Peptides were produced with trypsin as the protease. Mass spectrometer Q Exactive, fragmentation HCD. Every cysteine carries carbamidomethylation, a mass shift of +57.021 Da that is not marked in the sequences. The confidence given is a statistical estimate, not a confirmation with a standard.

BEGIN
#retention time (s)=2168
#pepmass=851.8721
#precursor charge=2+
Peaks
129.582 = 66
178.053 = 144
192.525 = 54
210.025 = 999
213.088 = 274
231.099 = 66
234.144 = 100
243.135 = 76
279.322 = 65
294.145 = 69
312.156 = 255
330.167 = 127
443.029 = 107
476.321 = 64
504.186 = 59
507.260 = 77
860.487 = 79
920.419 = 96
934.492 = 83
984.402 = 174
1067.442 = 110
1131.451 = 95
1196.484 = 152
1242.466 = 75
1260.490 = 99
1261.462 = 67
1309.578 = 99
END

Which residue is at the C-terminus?
Lysine, K.

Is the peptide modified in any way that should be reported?
Yes, this peptide has oxidation on M6 and oxidation on M10.

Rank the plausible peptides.
  ETVIEM(+15.99)SDQM(+15.99)CLSK (very strong, 99%)

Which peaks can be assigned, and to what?
213.088  b2-H2O
231.099  b2
234.144  y2
243.135  internal IE
312.156  b3-H2O
330.167  b3
507.260  y4
920.419  y8-CH4SO
1131.451  y9
1196.484  b10
1260.490  y10
1309.578  y11-CH4SO